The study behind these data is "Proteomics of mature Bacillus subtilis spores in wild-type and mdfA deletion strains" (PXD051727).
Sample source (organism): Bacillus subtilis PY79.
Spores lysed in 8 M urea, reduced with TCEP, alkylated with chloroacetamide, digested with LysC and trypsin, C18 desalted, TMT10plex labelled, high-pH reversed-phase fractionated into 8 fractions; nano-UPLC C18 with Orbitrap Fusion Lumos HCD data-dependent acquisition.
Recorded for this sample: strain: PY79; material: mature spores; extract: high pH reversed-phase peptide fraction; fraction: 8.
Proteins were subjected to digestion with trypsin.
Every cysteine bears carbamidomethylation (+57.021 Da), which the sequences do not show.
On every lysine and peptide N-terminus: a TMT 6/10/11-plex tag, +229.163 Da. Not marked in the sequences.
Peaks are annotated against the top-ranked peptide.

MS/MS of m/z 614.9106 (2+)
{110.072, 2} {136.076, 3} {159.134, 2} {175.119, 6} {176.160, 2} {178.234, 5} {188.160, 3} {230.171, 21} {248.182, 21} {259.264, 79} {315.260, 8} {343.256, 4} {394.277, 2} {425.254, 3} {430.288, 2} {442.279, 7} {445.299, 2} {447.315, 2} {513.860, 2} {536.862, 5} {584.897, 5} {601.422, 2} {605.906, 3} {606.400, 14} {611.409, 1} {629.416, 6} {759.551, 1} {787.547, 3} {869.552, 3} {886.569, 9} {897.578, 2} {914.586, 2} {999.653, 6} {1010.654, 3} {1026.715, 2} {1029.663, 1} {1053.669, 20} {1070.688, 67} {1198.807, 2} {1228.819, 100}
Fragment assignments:
- 175.119: y1
- 442.279: y4
- 886.569: y6
- 343.256: b1
- 430.288: b2
- 787.547: b3
- 425.254: y4-17
- 869.552: y6-17
- 315.260: a1
- 759.551: a3
- 605.906: precursor-18(2+)
- 606.400: precursor-17(2+)
- 1228.819: precursor
- 230.171: cleaved tag
Proposed peptide: ISKPGLR
Conf.: 90%
PTMs: only the fixed ones | Calculated monoisotopic mass: 1227.8069 Da | Precursor error: -0.2 ppm | Matched intensity: 42% | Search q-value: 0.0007 | Taxon: Bacillus subtilis | Observed mass: 1227.807 Da | Residues whose order the peaks leave open: P4-L6